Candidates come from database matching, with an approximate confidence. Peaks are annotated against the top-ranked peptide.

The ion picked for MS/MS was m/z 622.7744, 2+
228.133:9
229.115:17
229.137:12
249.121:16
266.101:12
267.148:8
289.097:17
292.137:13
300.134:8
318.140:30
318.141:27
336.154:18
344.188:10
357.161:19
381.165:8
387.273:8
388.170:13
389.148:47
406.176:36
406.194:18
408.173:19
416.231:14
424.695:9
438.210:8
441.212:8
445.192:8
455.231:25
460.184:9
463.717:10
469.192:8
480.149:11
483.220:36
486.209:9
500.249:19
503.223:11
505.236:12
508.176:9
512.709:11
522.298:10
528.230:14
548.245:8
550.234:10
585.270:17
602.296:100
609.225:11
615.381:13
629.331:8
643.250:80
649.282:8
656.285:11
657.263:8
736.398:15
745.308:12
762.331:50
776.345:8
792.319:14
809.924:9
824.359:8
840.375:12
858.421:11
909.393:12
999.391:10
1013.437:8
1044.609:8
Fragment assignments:
406.18  y3 +C[Carbamidomethyl]QV
505.24  y4 +V
602.30  y5 +P
762.33  y6 +C[Carbamidomethyl]
909.39  y7 +F
336.15  b3 +STF
483.22  b4 +F
643.25  b5 +C[Carbamidomethyl]
999.39  b8 +PVC[Carbamidomethyl]
228.13  y2-18
229.12  y2-17
389.15  y3-17
585.27  y5-17
745.31  y6-17
318.14  b3-18
249.12  int TF
289.10  int C[Carbamidomethyl]Q
Top hit: STFFC[Carbamidomethyl]PVC[Carbamidomethyl]QV (0.99)
Mods: carbamidomethylation on C5 and carbamidomethylation on C8
Elemental formula: C55H81N13O16S2
Monoisotopic mass: 1243.5366 Da
Error: -1.9 ppm
Matched intensity: 49%
Bonds covered: 6 of 9
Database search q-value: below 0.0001

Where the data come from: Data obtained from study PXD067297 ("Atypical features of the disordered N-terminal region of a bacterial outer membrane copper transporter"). This one is from Caulobacter vibrioides NA1000. Sample details: strain: NA1000; medium: PYE. Digestion: trypsin. MS used: timsTOF Pro.